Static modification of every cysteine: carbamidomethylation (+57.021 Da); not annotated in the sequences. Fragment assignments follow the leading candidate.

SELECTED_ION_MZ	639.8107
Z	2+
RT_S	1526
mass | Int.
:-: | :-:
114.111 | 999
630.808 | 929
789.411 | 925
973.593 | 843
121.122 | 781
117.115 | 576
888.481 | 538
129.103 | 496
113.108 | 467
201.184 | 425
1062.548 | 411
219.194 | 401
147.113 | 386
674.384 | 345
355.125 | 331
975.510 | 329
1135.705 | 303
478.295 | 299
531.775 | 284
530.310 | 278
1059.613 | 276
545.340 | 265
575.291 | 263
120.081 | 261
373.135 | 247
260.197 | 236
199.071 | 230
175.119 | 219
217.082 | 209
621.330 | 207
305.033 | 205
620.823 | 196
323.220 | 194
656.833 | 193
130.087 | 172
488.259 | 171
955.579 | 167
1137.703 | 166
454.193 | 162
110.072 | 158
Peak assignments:
147.113,y1
545.340,y4
674.384,y5
789.411,y6
888.481,y7
975.510,y8
488.259,y8++
1062.548,y9
531.775,y9++
575.291,y10++
217.082,b2
129.103,y1-H2O
130.087,y1-NH3
199.071,b2-H2O
373.135,b4-H2O
630.808,precursor-H2O++
Leading candidate: ESSSVDELREK
Posterior probability: 0.99
PTMs: none
Chemical formula: C51H87N15O23
Calculated monoisotopic mass: 1277.6099 Da
Precursor mass error: -2.4 ppm
Explained intensity: 43%
Bond coverage: 8 of 10
Neutral mass: 1277.607 Da
Stretches of unproven order: L8-E10

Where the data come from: The material is from Homo sapiens. Sample conditions: material: kidney tissue; method: LC-MS/MS, Q Exactive HF. Fragmentation was carried out by HCD.